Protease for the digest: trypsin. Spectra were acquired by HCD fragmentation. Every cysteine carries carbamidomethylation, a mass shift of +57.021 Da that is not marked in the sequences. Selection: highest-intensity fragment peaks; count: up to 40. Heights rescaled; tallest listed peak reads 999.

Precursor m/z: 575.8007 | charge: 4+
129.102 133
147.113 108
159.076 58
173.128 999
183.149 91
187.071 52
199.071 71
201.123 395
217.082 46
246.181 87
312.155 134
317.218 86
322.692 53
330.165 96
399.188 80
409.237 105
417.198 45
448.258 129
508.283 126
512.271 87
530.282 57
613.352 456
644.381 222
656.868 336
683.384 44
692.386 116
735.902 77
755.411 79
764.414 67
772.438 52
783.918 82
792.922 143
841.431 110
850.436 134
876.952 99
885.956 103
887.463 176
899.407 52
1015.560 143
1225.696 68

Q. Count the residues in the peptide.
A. Length: 23 residues.

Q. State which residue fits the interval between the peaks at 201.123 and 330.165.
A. Here the gap is 129.042, a match for glutamate (E) with its residue mass of 129.043.

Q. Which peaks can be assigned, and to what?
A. {"173.128": "a(2)", "613.352": "y(11) 2+", "201.123": "b(2)", "656.868": "y(12) 2+", "644.381": "y(6)", "887.463": "y(8)", "792.922": "y(16) 2+", "1015.560": "y(9)", "312.155": "b(3)-H2O", "850.436": "y(17) 2+", "129.102": "y(1)-H2O", "448.258": "y(4)", "508.283": "y(9) 2+", "692.386": "y(13) 2+", "841.431": "y(17)-H2O 2+", "147.113": "y(1)", "409.237": "y(11) 3+", "885.956": "y(18) 2+", "876.952": "y(18)-H2O 2+", "330.165": "b(3)", "246.181": "y(2)", "512.271": "b(5)-H2O", "317.218": "y(3)", "783.918": "y(16)-H2O 2+", "399.188": "b(4)-H2O", "755.411": "y(7)-NH3", "735.902": "y(14) 2+", "199.071": "ES-H2O internal", "1225.696": "y(11)", "764.414": "y(15) 2+", "159.076": "SA internal", "530.282": "b(5)", "322.692": "y(6) 2+", "899.407": "b(10)-H2O", "772.438": "y(7)", "187.071": "AD internal", "217.082": "ES internal", "417.198": "b(4)", "683.384": "y(13)-H2O 2+"}

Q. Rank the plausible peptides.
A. SLESLADGGSASPIKDQPVMAVK (prob. 0.99)

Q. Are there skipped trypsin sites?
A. Missed cleavage count: 1; located after K15.

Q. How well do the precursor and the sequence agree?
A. m/z (calc) = 575.8005; error = +0.3 ppm.

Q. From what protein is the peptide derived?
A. Fanconi anemia group E protein (FANCE, Q9HB96), residues 238 to 260.

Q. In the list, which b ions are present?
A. b2, b3, b4 and b5.